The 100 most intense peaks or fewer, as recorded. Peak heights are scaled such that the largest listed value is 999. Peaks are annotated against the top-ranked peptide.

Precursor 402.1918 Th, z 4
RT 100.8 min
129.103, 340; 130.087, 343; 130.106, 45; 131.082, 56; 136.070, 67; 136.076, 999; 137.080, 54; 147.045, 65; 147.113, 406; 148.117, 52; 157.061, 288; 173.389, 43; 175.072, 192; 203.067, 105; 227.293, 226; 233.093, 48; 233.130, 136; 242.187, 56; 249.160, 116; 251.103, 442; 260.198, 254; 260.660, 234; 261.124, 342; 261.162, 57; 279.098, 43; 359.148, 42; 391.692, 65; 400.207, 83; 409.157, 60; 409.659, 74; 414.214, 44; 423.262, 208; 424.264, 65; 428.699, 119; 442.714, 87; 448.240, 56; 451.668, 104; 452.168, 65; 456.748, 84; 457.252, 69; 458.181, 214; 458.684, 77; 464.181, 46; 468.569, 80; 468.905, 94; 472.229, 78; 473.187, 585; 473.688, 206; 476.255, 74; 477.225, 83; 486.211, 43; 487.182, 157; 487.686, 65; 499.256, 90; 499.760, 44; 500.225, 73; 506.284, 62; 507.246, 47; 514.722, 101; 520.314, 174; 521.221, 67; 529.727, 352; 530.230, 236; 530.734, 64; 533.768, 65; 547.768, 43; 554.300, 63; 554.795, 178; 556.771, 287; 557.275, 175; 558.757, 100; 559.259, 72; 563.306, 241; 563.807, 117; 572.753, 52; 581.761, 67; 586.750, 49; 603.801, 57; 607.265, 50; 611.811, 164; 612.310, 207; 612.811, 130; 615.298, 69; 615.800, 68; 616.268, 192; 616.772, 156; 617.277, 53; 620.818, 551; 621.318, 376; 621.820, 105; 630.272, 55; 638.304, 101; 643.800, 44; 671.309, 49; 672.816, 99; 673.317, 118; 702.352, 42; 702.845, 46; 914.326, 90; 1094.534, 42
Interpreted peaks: none made
Likeliest peptide: no peptide assigned
Neutral mass: 1604.738 Da

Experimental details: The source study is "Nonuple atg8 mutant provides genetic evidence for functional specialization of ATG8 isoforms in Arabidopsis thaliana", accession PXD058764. Sampled organism(s): Arabidopsis thaliana. The digesting enzyme was trypsin. Setup: Orbitrap Exploris 480, HCD.